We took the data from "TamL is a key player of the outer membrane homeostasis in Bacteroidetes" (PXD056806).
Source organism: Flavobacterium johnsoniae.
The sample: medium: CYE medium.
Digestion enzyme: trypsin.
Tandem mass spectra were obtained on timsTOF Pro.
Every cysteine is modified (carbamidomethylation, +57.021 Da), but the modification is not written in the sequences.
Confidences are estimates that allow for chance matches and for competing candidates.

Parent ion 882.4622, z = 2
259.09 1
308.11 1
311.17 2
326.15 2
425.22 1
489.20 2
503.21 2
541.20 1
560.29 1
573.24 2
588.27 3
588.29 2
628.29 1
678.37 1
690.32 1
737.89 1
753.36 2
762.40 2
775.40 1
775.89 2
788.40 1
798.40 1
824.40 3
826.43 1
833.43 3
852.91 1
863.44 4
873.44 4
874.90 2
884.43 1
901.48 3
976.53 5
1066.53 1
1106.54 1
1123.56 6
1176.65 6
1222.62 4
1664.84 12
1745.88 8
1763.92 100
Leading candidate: VPNNYSIITDLNSVSK
Chance of being right: 90%
Modified residues: none
Molecular formula: C77H126N20O27
Error: -0.2 ppm
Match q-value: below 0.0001
Measured neutral mass: 1762.910 Da
Residues the ladder does not order: P2-N3, S6-I7, D10-K16
Assignments: b3 (311.17); int(PNN) (326.15); b4 (425.22); a5 (560.29); b5 (588.27); y7 (762.40); y14-H2O 2+ (775.40); y14-NH3 2+ (775.89); b7 (788.40); y15-NH3 2+ (824.40); y8 (863.44); b8 (901.48); y9 (976.53); y11 (1176.65); y15 (1664.84); prec (1763.92)